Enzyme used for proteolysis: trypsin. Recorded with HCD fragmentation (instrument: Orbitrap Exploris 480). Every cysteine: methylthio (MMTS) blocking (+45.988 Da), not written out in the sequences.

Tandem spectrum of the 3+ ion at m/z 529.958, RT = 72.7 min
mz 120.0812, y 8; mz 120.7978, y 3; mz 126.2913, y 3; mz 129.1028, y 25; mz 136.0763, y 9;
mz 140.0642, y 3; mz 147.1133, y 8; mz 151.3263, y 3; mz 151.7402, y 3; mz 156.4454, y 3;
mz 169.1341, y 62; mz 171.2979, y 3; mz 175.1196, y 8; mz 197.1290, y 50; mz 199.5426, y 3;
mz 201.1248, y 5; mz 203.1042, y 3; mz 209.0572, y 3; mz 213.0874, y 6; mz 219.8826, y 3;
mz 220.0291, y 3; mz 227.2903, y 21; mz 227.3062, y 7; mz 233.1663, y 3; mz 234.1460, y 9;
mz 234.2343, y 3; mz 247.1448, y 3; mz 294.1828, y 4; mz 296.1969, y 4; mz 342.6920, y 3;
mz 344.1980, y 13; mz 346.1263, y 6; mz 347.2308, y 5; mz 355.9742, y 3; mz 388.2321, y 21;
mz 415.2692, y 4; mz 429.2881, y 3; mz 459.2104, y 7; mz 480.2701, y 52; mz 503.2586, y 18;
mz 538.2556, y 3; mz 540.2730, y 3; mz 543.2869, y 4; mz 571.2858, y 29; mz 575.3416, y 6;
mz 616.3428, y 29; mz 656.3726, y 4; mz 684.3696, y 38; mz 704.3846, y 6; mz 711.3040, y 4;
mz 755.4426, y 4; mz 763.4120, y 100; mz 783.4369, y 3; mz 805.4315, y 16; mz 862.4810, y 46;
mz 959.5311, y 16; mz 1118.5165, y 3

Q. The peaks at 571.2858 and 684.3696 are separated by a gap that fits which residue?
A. Observed 113.0838, residue mass 113.0841, matched to leucine or isoleucine (L/I).

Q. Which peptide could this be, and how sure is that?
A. ERGVELVTEDLISK, near certain

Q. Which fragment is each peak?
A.
684.3696 b6
571.2858 b5
129.1028 y1-H2O
805.4315 y7
234.1460 y2
147.1133 y1
575.3416 y5
704.3846 y6
347.2308 y3
656.3726 a6
755.4426 a7
543.2869 a5
783.4369 b7
342.6920 b6²⁺

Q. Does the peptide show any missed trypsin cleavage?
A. 1, after R2.

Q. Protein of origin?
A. S-adenosyl-L-methionine-dependent methyltransferases superfamily protein (At1g55450, F4I0B5), residues 229 to 242; the same sequence is also encoded elsewhere (other genes: 2).